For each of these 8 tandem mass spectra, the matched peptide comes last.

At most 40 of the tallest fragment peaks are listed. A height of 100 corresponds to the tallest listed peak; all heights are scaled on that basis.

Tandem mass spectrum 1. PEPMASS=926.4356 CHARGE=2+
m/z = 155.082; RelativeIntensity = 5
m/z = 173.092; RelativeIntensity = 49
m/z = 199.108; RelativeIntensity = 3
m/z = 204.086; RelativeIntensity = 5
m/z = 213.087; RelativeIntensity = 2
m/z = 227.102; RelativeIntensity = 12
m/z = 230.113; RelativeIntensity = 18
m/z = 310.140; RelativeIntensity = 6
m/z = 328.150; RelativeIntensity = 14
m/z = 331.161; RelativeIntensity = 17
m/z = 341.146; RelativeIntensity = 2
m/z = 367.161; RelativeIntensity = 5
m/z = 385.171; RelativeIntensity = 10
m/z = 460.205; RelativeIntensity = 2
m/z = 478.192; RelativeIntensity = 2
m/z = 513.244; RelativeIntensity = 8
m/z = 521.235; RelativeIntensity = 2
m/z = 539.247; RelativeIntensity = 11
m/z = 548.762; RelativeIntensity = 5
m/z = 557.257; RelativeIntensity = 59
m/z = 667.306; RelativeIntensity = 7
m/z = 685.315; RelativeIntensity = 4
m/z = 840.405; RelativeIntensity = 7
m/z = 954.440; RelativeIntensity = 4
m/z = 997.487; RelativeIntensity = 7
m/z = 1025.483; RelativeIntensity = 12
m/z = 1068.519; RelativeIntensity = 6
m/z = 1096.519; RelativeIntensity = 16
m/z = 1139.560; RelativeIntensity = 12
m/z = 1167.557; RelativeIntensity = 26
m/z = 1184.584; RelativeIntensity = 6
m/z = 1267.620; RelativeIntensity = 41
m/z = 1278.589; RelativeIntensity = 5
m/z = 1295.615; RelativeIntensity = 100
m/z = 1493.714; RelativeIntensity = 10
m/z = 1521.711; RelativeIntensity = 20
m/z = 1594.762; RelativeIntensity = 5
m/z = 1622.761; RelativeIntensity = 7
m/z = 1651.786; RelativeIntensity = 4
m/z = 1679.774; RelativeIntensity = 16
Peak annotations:
* 173.092 = y2
* 230.113 = y3
* 331.161 = y4
* 460.205 = y5
* 557.257 = y6
* 685.315 = y7
* 840.405 = b7
* 954.440 = b8
* 1025.483 = b9
* 513.244 = b9++
* 1096.519 = b10
* 548.762 = b10++
* 1167.557 = b11
* 1295.615 = b12
* 1521.711 = b14
* 1622.761 = b15
* 1679.774 = b16
* 155.082 = y2-H2O
* 539.247 = y6-H2O
* 667.306 = y7-H2O
* 1278.589 = b12-NH3
* 997.487 = a9
* 1068.519 = a10
* 1139.560 = a11
* 1267.620 = a12
* 1493.714 = a14
* 1594.762 = a15
* 1651.786 = a16
* 199.108 = internal PE-CO
* 227.102 = internal PE
* 310.140 = internal PET-H2O
* 328.150 = internal PET
* 385.171 = internal PETG
Shortlist:
1) SGRFTYQNAAAQPETGPG	0.99
PTMs: none
Calculated mass: 1850.8547 Da
Organism: Mus musculus
Precursor neutral mass: 1850.857 Da
Order taken from the database: S1-Q7, P17-G18

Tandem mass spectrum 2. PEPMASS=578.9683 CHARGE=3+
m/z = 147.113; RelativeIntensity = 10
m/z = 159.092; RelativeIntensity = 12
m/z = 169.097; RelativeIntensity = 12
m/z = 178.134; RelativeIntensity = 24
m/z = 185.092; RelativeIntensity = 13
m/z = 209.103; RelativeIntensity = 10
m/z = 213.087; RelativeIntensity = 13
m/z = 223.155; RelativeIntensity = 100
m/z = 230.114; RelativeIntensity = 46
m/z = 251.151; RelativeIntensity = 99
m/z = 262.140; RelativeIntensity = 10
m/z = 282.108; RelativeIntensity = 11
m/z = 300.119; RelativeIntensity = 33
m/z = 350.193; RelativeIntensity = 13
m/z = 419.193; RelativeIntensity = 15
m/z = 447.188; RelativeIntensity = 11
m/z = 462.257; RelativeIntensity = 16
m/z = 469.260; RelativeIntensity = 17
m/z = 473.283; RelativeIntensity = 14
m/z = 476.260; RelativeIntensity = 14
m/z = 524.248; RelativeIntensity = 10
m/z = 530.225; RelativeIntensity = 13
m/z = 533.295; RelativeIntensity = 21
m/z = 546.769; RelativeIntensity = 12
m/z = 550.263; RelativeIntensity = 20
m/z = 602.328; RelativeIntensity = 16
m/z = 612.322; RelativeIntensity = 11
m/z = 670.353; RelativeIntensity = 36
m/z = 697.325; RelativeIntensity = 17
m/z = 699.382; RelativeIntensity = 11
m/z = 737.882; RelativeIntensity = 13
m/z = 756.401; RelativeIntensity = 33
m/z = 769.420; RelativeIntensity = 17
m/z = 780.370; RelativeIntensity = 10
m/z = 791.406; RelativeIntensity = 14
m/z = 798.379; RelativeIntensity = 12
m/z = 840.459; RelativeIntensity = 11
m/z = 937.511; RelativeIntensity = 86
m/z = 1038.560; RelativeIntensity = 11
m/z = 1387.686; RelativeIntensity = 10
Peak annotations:
* 147.113 = y1
* 262.140 = y2
* 462.257 = y4
* 533.295 = y5
* 670.353 = y6
* 769.420 = y7
* 840.459 = y8
* 937.511 = y9
* 469.260 = y9++
* 1038.560 = y10
* 1387.686 = y13
* 251.151 = b2
* 550.263 = b5
* 697.325 = b6
* 798.379 = b7
* 780.370 = b7-H2O
* 223.155 = a2
* 169.097 = internal PA
* 185.092 = internal PS
* 209.103 = internal HA
* 282.108 = internal PSD-H2O
* 300.119 = internal PSD
* 447.188 = internal PSDF
* 476.260 = internal PAVHA
Shortlist:
1) HLPSDFTPAVHASLDK	0.99
PTMs: none
Calculated mass: 1733.8737 Da
Organism: Bos taurus
Precursor neutral mass: 1733.883 Da
Order taken from the database: H1-L2, S4-D5, S13-L14

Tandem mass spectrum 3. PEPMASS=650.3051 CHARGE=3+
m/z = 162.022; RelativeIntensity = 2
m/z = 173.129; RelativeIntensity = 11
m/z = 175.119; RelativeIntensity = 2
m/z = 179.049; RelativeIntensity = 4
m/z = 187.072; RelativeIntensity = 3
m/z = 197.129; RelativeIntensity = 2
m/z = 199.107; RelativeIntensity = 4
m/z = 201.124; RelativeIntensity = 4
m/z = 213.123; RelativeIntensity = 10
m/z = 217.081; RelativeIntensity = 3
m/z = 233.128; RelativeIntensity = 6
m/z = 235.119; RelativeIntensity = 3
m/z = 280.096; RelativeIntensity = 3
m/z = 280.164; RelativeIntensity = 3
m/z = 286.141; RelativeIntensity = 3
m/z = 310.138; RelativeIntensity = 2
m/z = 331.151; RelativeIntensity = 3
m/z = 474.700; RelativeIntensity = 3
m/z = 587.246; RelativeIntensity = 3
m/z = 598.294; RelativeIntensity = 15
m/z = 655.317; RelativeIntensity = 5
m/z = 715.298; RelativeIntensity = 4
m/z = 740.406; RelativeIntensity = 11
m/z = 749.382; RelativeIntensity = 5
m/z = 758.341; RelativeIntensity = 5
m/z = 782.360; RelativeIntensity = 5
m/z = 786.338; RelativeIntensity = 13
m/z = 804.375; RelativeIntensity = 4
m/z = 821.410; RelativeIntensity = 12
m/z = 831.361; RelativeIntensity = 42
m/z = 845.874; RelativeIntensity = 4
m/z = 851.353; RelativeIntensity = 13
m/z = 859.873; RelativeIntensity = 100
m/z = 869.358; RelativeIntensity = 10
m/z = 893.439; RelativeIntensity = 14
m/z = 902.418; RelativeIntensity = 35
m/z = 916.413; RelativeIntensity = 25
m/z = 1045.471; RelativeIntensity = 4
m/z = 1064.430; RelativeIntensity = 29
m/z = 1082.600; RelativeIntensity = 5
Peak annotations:
* 587.246 = b5
* 715.298 = b7
* 786.338 = b8
* 1064.430 = b10
* 831.361 = b16++
* 859.873 = b17++
* 916.413 = b18++
* 851.353 = b17-NH3++
* 758.341 = a8
* 187.072 = internal GE
* 286.141 = internal DGI
* 598.294 = internal PRTADG
Shortlist:
1) RDGEEAGAYDGPRTADGIV	0.90
PTMs: none
Calculated mass: 1947.8922 Da
Organism: Mus musculus
Precursor neutral mass: 1947.893 Da
Order taken from the database: R1-E5, A6-G7, Y9-D10, G11-D16

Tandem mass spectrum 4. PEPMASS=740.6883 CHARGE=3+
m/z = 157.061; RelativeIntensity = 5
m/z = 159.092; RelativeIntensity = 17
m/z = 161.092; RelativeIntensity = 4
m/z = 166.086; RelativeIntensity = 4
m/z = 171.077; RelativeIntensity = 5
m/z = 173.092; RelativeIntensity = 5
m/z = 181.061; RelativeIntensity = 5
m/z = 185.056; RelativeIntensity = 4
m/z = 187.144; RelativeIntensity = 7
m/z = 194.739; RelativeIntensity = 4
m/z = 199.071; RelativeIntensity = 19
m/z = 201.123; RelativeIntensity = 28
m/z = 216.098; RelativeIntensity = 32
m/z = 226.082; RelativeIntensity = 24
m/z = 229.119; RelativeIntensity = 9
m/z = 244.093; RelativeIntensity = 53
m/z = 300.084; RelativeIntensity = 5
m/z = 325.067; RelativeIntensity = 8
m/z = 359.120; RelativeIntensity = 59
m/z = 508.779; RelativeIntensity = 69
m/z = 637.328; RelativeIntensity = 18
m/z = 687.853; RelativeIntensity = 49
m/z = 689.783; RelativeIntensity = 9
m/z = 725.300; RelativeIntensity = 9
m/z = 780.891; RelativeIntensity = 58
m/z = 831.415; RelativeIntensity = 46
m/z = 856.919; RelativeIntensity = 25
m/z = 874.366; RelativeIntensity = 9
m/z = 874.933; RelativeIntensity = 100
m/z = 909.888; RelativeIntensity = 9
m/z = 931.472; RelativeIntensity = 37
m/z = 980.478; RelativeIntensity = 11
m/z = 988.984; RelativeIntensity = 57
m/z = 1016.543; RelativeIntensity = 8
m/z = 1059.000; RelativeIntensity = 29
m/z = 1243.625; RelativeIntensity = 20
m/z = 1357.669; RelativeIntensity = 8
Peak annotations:
* 1016.543 = y9
* 508.779 = y9++
* 637.328 = y12++
* 687.853 = y13++
* 780.891 = y14++
* 831.415 = y15++
* 874.933 = y16++
* 931.472 = y17++
* 988.984 = y18++
* 244.093 = b2
* 359.120 = b3
* 1357.669 = y13-NH3
* 980.478 = y18-NH3++
* 226.082 = b2-H2O
* 216.098 = a2
* 173.092 = internal TA
* 201.123 = internal LS
* 229.119 = internal DL
* 159.092 = imm W
Shortlist:
1) NEDLSTWTAADAAAEITRRE	0.90
PTMs: none
Calculated mass: 2219.0455 Da
Organism: Mus musculus
Precursor neutral mass: 2219.043 Da
Order taken from the database: N1-E2, A9-D11, A12-E20

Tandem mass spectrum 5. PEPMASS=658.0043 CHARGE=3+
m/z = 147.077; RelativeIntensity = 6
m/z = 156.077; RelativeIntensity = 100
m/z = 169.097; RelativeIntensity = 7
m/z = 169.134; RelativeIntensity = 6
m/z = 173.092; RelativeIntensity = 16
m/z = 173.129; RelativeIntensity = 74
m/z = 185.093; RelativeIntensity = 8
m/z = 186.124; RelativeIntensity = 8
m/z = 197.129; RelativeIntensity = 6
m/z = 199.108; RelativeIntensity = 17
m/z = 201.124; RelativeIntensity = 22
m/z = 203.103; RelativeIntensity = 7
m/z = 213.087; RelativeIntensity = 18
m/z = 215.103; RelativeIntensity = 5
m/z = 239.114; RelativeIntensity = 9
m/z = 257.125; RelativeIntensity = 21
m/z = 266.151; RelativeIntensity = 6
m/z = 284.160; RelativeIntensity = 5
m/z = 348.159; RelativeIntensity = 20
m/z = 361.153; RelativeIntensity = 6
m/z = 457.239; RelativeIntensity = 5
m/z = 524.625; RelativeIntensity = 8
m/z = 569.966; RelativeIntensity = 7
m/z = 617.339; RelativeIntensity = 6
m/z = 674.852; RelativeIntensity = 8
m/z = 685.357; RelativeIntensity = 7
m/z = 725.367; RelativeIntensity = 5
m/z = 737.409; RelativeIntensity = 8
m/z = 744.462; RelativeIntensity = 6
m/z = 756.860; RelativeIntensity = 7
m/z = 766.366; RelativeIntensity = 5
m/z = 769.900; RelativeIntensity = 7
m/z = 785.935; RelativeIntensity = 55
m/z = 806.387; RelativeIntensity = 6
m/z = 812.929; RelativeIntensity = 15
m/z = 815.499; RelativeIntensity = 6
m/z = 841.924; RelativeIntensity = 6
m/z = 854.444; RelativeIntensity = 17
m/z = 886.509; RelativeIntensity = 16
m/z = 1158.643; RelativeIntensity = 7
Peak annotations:
* 156.077 = y1
* 257.125 = y2
* 457.239 = y4
* 617.339 = y11++
* 674.852 = y12++
* 812.929 = y14++
* 201.124 = b2
* 348.159 = b3
* 239.114 = y2-H2O
* 284.160 = b3-CH4SO
* 173.129 = a2
* 185.093 = internal SP
Shortlist:
1) SIM[+15.9949]YLDHSPRSLVSLTH	0.90
PTMs: oxidation on M3
Calculated mass: 1970.9884 Da
Organism: Mus musculus
Precursor neutral mass: 1970.991 Da
Order taken from the database: S1-I2, Y4-L5, H7-V13, S14-L15

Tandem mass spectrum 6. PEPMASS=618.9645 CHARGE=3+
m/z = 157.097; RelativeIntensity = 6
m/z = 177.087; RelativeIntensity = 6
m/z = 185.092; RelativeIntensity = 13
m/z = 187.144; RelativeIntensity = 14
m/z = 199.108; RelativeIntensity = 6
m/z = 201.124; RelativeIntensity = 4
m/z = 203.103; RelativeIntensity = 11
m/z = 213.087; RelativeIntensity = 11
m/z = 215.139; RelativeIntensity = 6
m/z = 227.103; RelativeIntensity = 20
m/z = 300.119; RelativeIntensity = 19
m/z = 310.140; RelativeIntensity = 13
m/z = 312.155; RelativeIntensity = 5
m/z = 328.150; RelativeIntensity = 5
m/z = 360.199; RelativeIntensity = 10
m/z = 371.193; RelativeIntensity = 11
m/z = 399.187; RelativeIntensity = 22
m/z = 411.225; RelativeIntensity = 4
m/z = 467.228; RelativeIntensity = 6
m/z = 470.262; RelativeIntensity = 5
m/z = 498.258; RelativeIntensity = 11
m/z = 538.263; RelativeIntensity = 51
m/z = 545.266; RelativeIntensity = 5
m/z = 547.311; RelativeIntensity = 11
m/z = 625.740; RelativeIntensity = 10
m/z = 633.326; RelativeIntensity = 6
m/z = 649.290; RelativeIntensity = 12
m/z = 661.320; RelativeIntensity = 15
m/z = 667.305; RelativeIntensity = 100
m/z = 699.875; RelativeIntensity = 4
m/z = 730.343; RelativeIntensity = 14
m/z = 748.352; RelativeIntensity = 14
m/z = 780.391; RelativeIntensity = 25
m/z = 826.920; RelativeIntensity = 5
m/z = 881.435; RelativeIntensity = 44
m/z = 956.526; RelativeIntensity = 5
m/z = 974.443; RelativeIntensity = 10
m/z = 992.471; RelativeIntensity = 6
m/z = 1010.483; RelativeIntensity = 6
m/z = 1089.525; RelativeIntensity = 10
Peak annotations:
* 467.228 = y3
* 538.263 = y4
* 667.305 = y5
* 780.391 = y6
* 881.435 = y7
* 1010.483 = y8
* 185.092 = b2
* 300.119 = b3
* 399.187 = b4
* 498.258 = b5
* 661.320 = b6
* 748.352 = b7
* 974.443 = b9
* 649.290 = y5-H2O
* 992.471 = y8-H2O
* 1089.525 = y9-H2O
* 545.266 = y9-H2O++
* 730.343 = b7-H2O
* 157.097 = a2
* 371.193 = a4
* 470.262 = a5
* 633.326 = a6
* 187.144 = internal TI-CO
* 199.108 = internal PE-CO
* 213.087 = internal PD
* 215.139 = internal TI
* 227.103 = internal PE
* 310.140 = internal PET-H2O
* 312.155 = internal PDV
* 328.150 = internal PET
* 411.225 = internal PDVV
Shortlist:
1) SPDVVYSPETIEARYE	0.99
PTMs: none
Calculated mass: 1853.8683 Da
Organism: Mus musculus
Precursor neutral mass: 1853.872 Da
Order taken from the database: S1-P2, R14-E16

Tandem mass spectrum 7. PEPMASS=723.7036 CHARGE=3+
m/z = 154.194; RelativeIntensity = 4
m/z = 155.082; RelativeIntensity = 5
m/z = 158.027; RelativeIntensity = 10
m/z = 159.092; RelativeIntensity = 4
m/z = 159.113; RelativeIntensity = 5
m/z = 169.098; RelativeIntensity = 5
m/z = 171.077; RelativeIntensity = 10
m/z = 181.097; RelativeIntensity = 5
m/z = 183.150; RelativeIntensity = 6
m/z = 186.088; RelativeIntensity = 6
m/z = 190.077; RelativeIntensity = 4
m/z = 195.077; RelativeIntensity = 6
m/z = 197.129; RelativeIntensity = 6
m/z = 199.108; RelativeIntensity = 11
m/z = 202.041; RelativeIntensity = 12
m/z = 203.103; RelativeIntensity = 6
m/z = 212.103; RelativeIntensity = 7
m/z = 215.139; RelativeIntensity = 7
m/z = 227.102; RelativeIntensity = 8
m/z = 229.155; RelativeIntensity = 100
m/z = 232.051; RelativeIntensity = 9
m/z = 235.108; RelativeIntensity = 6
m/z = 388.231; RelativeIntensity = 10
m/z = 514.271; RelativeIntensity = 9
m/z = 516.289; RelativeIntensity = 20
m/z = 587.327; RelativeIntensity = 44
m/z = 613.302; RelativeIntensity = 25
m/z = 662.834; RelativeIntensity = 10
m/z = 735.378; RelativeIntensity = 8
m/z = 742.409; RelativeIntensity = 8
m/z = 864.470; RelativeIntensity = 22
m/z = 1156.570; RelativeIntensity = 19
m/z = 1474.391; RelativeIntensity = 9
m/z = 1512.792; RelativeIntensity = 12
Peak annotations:
* 229.155 = y2
* 212.103 = b2
* 864.470 = b9
* 514.271 = b10++
* 1156.570 = b11
* 1512.792 = b15
* 195.077 = b2-NH3
* 613.302 = b12-H2O++
* 662.834 = b13-H2O++
* 169.098 = internal PA
* 235.108 = internal AY
Shortlist:
1) NPSGRPALAYESVVAQEGNPI	0.90
PTMs: none
Calculated mass: 2168.0862 Da
Organism: Mus musculus
Precursor neutral mass: 2168.089 Da
Order taken from the database: N1-P2, S3-A9, S12-A15, Q16-N19, P20-I21

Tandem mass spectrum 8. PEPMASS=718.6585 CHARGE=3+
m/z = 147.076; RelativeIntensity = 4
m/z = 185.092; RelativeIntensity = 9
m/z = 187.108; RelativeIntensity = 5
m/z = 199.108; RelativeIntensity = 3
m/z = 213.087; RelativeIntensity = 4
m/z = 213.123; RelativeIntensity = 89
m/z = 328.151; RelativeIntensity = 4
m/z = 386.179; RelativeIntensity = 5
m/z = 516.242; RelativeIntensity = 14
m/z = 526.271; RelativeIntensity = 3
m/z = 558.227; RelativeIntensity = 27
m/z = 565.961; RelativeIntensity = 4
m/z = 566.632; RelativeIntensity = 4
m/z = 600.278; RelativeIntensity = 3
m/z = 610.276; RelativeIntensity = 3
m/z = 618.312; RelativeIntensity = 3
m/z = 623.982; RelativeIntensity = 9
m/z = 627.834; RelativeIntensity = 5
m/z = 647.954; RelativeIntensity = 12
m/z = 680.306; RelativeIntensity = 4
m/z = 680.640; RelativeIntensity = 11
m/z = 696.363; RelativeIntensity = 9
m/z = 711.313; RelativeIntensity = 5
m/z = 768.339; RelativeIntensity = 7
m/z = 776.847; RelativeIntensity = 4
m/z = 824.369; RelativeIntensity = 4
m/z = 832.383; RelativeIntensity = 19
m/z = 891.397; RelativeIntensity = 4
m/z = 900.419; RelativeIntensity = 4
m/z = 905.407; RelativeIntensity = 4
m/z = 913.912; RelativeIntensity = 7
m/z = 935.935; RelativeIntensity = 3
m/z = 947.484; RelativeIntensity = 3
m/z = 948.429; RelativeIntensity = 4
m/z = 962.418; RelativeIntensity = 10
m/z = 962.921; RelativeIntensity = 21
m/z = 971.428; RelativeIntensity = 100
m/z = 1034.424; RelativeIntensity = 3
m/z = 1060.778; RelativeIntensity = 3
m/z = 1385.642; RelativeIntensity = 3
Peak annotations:
* 213.123 = y2
* 328.151 = y3
* 386.179 = b3
* 558.227 = b5
* 711.313 = b12++
* 768.339 = b13++
* 832.383 = b14++
* 913.912 = b15++
* 971.428 = b16++
* 1034.424 = b9-NH3
* 905.407 = b15-NH3++
* 962.418 = b16-H2O++
* 962.921 = b16-NH3++
* 185.092 = internal SP
* 213.087 = internal DP
Shortlist:
1) NRDGDSYRSPWSNKYDPP	0.90
PTMs: none
Calculated mass: 2152.9562 Da
Organism: Mus musculus
Precursor neutral mass: 2152.954 Da
Order taken from the database: N1-D3, G4-D5, S6-S12

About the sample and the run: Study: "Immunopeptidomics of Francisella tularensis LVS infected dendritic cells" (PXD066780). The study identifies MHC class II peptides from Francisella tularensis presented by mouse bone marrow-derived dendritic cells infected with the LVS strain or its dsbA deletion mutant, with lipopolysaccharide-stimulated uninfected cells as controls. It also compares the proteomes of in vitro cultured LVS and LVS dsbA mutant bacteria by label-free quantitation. Sample preparation did not include digestion with a protease. Spectra were acquired on Q Exactive.